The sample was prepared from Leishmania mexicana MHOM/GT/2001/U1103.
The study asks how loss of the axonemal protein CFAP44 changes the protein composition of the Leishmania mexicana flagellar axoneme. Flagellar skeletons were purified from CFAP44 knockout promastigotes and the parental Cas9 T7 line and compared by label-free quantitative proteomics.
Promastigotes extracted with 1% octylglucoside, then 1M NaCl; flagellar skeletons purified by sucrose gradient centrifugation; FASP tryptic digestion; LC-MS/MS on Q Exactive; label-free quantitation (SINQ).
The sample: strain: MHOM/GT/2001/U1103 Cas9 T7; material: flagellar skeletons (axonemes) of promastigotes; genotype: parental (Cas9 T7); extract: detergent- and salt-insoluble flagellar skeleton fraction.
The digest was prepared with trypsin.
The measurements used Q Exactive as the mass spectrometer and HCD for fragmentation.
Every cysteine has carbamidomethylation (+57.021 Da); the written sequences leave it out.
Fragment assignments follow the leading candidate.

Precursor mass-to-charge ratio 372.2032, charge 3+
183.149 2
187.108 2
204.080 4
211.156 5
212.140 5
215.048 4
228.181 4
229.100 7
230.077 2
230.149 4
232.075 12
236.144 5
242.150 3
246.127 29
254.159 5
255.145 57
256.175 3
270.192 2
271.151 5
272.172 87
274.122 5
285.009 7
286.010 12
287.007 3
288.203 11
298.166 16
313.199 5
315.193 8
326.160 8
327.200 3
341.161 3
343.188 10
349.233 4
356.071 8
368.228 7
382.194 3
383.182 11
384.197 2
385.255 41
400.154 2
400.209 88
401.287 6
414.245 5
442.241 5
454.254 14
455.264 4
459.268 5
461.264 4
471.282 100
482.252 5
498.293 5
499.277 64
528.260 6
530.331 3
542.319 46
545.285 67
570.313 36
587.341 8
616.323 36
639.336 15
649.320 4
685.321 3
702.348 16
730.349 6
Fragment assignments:
471.282 → a4
400.209 → b3
272.172 → y2
545.285 → y4
499.277 → b4
255.145 → y2-NH3
542.319 → a5
385.255 → y3
616.323 → y5
570.313 → b5
246.127 → internal CL-CO
702.348 → a6
232.075 → internal AC
383.182 → b3-NH3
343.188 → b2
326.160 → b2-NH3
315.193 → a2
368.228 → y3-NH3
730.349 → b6
528.260 → y4-NH3
274.122 → internal CL
482.252 → b4-NH3
254.159 → y2-H2O
204.080 → internal AC-CO
382.194 → b3-H2O
Best match: RWGVACLPR, 99%
Modifications: only the fixed ones; Formula: C49H79N17O11S; Theoretical neutral mass: 1113.5866 Da; Precursor error: +1.1 ppm; Intensity explained: 78%; Cleavages seen: 6 of 8; Measured neutral mass: 1113.588 Da